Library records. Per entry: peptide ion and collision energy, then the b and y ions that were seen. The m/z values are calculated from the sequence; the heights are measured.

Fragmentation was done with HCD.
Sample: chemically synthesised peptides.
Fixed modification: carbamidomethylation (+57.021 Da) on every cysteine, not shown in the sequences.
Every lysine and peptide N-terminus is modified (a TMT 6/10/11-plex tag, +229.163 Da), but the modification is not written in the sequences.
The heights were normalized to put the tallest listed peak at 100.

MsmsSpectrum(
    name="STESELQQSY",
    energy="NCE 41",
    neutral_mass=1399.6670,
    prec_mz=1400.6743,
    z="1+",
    peak_list=[
    (763.37, 100, "b(5)"),
    (547.29, 77, "b(3)"),
    (634.32, 74, "b(4)"),
    (317.20, 42, "b(1)"),
    (418.25, 31, "b(2)"),
    (876.45, 18, "b(6)"),
    (1004.51, 10, "b(7)"),
    (182.08, 8, "y(1)"),
    (269.11, 4, "y(2)")
]
)

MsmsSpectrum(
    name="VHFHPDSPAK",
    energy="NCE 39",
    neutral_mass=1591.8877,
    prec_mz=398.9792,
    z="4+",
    peak_list=[
    (376.28, 100, "y(1)"),
    (447.31, 61, "y(2)"),
    (613.37, 59, "b(3)"),
    (466.30, 53, "b(2)"),
    (375.72, 26, "b(4)++"),
    (481.76, 25, "b(6)++"),
    (329.24, 22, "b(1)"),
    (750.42, 20, "b(4)"),
    (321.51, 9, "b(6)+++"),
    (525.27, 7, "b(7)++"),
    (272.69, 5, "y(3)++"),
    (544.37, 5, "y(3)"),
    (233.65, 3, "b(2)++"),
    (250.81, 2, "b(4)+++"),
    (350.52, 2, "b(7)+++"),
    (424.24, 2, "b(5)++"),
    (307.19, 1, "b(3)++")
]
)

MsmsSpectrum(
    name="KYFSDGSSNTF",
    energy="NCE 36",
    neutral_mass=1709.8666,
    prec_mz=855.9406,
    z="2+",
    peak_list=[
    (550.31, 100, "b(5)++"),
    (722.88, 46, "b(9)++"),
    (622.34, 33, "b(7)++"),
    (1099.62, 28, "b(5)"),
    (587.43, 25, "b(1)"),
    (665.86, 25, "b(8)++"),
    (578.82, 23, "b(6)++"),
    (267.13, 14, "y(2)"),
    (750.49, 12, "b(2)"),
    (166.09, 11, "y(1)"),
    (1156.64, 10, "b(6)"),
    (773.40, 9, "b(10)++"),
    (1243.67, 9, "b(7)"),
    (897.56, 8, "b(3)"),
    (1444.75, 8, "b(9)"),
    (1330.70, 6, "b(8)"),
    (984.59, 4, "b(4)")
]
)

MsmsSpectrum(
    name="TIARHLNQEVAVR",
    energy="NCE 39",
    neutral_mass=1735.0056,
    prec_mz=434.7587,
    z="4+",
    peak_list=[
    (345.22, 100, "y(3)"),
    (404.75, 76, "b(5)++"),
    (444.30, 64, "b(2)"),
    (175.12, 63, "y(1)"),
    (336.22, 54, "b(4)++"),
    (518.32, 53, "b(7)++"),
    (345.88, 36, "b(7)+++"),
    (461.30, 25, "b(6)++"),
    (274.19, 21, "y(2)"),
    (582.35, 17, "b(8)++"),
    (331.22, 14, "b(1)"),
    (573.34, 13, "y(5)"),
    (270.17, 8, "b(5)+++"),
    (671.44, 8, "b(4)"),
    (388.57, 7, "b(8)+++"),
    (646.86, 7, "y(11)++"),
    (515.34, 5, "b(3)"),
    (701.39, 3, "y(6)"),
    (173.12, 1, "y(3)++")
]
)

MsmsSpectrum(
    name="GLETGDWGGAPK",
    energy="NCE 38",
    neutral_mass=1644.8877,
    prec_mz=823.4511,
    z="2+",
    peak_list=[
    (473.33, 100, "y(2)"),
    (802.41, 74, "b(6)"),
    (529.32, 31, "b(3)"),
    (844.49, 31, "y(6)"),
    (1102.54, 25, "b(9)"),
    (1173.57, 23, "b(10)"),
    (658.41, 22, "y(5)"),
    (287.19, 21, "b(1)"),
    (400.28, 18, "b(2)"),
    (376.28, 14, "y(1)"),
    (630.37, 12, "b(4)"),
    (601.39, 11, "y(4)"),
    (988.49, 10, "b(7)"),
    (1045.52, 9, "b(8)"),
    (544.37, 8, "y(3)"),
    (1016.54, 8, "y(8)"),
    (687.39, 7, "b(5)"),
    (1117.58, 5, "y(9)"),
    (1246.63, 3, "y(10)"),
    (959.51, 2, "y(7)")
]
)

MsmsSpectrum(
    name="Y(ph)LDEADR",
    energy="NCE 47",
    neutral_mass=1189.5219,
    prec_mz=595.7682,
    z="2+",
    peak_list=[
    (175.12, 100, "y(1)"),
    (701.31, 40, "b(3)"),
    (473.20, 34, "b(1)"),
    (490.23, 32, "y(4)"),
    (361.18, 18, "y(3)"),
    (586.28, 10, "b(2)"),
    (830.35, 9, "b(4)"),
    (290.15, 7, "y(2)"),
    (605.25, 5, "y(5)"),
    (718.34, 4, "y(6)"),
    (1016.42, 2, "b(6)"),
    (901.39, 1, "b(5)")
]
)

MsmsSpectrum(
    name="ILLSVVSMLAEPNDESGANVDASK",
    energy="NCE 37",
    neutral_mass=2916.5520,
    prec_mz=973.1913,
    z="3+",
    peak_list=[
    (534.34, 100, "y(3)"),
    (755.52, 97, "b(5)"),
    (649.37, 96, "y(4)"),
    (941.62, 89, "b(7)"),
    (656.45, 86, "b(4)"),
    (376.28, 79, "y(1)"),
    (854.59, 78, "b(6)"),
    (463.31, 66, "y(2)"),
    (862.48, 52, "y(6)"),
    (569.42, 48, "b(3)"),
    (1532.74, 48, "y(13)"),
    (990.54, 44, "y(8)"),
    (1077.57, 44, "y(9)"),
    (456.34, 42, "b(2)"),
    (343.25, 37, "b(1)"),
    (748.44, 36, "y(5)"),
    (1185.75, 33, "b(9)"),
    (933.52, 22, "y(7)"),
    (1072.66, 21, "b(8)"),
    (1256.78, 21, "b(10)"),
    (1385.83, 19, "b(11)"),
    (1206.62, 15, "y(10)"),
    (766.87, 13, "y(13)++"),
    (1321.64, 12, "y(11)"),
    (1435.69, 9, "y(12)")
]
)

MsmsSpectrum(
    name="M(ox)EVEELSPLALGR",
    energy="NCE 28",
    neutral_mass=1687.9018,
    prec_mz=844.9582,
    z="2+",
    peak_list=[
    (826.51, 100, "y(8)"),
    (175.12, 65, "y(1)"),
    (626.40, 65, "y(6)"),
    (377.21, 63, "b(1)"),
    (506.25, 59, "b(2)"),
    (713.43, 59, "y(7)"),
    (955.56, 59, "y(9)"),
    (863.40, 56, "b(5)"),
    (605.32, 54, "b(3)"),
    (1084.60, 48, "y(10)"),
    (1183.67, 48, "y(11)"),
    (1063.52, 44, "b(7)"),
    (734.36, 39, "b(4)"),
    (1312.71, 39, "y(12)"),
    (232.14, 35, "y(2)"),
    (345.22, 31, "y(3)"),
    (976.49, 31, "b(6)"),
    (416.26, 22, "y(4)"),
    (529.35, 7, "y(5)"),
    (1273.65, 7, "b(9)"),
    (1344.69, 7, "b(10)")
]
)

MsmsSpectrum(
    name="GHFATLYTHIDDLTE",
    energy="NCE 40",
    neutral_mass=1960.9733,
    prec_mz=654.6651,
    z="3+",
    peak_list=[
    (424.25, 100, "b(2)"),
    (148.06, 63, "y(1)"),
    (743.40, 35, "b(5)"),
    (372.21, 33, "b(5)++"),
    (286.16, 30, "b(3)++"),
    (249.11, 27, "y(2)"),
    (321.68, 27, "b(4)++"),
    (571.32, 20, "b(3)"),
    (642.36, 20, "b(4)"),
    (856.49, 20, "b(6)"),
    (800.90, 15, "b(12)++"),
    (1019.55, 15, "b(7)"),
    (428.75, 14, "b(6)++"),
    (629.33, 13, "b(9)++"),
    (1120.60, 13, "b(8)"),
    (212.63, 11, "b(2)++"),
    (287.19, 9, "b(1)"),
    (510.28, 8, "b(7)++"),
    (560.80, 8, "b(8)++"),
    (685.87, 5, "b(10)++")
]
)

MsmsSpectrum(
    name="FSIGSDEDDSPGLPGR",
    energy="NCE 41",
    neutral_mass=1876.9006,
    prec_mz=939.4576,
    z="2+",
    peak_list=[
    (683.38, 100, "y(7)"),
    (464.27, 51, "b(2)"),
    (329.19, 38, "y(3)"),
    (377.24, 37, "b(1)"),
    (175.12, 29, "y(1)"),
    (596.35, 27, "y(6)"),
    (798.41, 23, "y(8)"),
    (836.44, 20, "b(6)"),
    (1195.53, 16, "b(9)"),
    (577.35, 14, "b(3)"),
    (634.38, 12, "b(4)"),
    (1042.48, 11, "y(10)"),
    (1080.50, 9, "b(8)"),
    (442.28, 6, "y(4)"),
    (721.41, 6, "b(5)"),
    (499.30, 5, "y(5)"),
    (1282.56, 5, "b(10)"),
    (1301.56, 5, "y(13)"),
    (965.48, 4, "b(7)"),
    (913.44, 3, "y(9)"),
    (1436.64, 3, "b(12)"),
    (1501.68, 3, "y(15)"),
    (232.14, 2, "y(2)"),
    (1157.51, 2, "y(11)"),
    (1414.64, 2, "y(14)"),
    (1244.54, 1, "y(12)"),
    (1703.80, 1, "b(15)")
]
)

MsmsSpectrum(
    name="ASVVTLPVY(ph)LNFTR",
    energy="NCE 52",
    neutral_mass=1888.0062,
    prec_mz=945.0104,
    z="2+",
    peak_list=[
    (388.24, 100, "b(2)"),
    (301.21, 58, "b(1)"),
    (487.31, 56, "b(3)"),
    (586.38, 39, "b(4)"),
    (175.12, 31, "y(1)"),
    (687.42, 28, "b(5)"),
    (276.17, 9, "y(2)"),
    (800.51, 6, "b(6)"),
    (423.24, 5, "y(3)"),
    (537.28, 3, "y(4)"),
    (650.36, 2, "y(5)")
]
)